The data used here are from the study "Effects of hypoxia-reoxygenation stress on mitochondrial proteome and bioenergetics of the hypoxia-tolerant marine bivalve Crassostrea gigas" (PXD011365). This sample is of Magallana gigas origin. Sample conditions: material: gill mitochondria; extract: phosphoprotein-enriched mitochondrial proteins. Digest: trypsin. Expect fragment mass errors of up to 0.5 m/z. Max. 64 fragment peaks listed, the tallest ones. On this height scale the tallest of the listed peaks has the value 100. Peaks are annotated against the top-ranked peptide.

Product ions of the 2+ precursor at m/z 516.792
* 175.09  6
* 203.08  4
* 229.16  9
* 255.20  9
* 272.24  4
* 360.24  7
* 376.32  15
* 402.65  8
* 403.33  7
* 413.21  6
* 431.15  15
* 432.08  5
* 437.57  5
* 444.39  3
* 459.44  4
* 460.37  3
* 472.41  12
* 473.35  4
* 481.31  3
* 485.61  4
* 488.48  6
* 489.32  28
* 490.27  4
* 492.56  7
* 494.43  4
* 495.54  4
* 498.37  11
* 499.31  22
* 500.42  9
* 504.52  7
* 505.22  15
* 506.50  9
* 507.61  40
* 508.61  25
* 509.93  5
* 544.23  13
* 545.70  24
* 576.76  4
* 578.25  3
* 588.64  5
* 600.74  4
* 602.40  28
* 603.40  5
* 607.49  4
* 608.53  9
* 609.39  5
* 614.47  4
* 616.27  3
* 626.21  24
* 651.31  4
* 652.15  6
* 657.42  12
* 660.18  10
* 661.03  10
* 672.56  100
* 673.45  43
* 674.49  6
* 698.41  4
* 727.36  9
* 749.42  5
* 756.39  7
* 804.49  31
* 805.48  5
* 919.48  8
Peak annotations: 229.16 [b(2)] | 360.24 [b(3)] | 376.32 [y(3)] | 413.21 [b(4)-H2O] | 431.15 [b(4)] | 432.08 [b(4) isotope] | 489.32 [y(4)] | 490.27 [y(4) isotope] | 507.61 [parent-H2O++] | 544.23 [b(5)] | 602.40 [y(5)] | 603.40 [y(5) isotope] | 657.42 [b(6)] | 673.45 [y(6)] | 674.49 [y(6) isotope] | 804.49 [y(7)] | 805.48 [y(7) isotope] | 919.48 [y(8)]
Candidate peptides: {"IDMAIITQK": 0.99}
Formula: C45H81N11O14S
Explained intensity: 39%
Residues whose order the peaks leave open: T7-K9